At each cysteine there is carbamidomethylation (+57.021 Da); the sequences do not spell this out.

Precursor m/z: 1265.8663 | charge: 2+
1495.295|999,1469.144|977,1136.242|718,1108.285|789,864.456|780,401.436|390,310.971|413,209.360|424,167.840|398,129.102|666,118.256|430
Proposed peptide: none found

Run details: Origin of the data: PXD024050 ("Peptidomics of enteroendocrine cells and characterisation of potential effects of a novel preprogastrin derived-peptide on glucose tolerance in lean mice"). Organism(s): Mus musculus. Peptidomics of mouse enteroendocrine cells (FACS-purified NeuroD1/YFP-positive cells), gastrointestinal tissue and primary intestinal culture supernatants to identify novel gut-derived peptides. Designs include regional comparison along the gut, basal versus forskolin/IBMX/glucose-stimulated secretion, and lean versus high fat diet-fed mice. Selected candidate peptides were then tested in vivo for effects on glucose tolerance. Note that the peptides were measured with no protease digestion. Analysis was carried out on Q Exactive.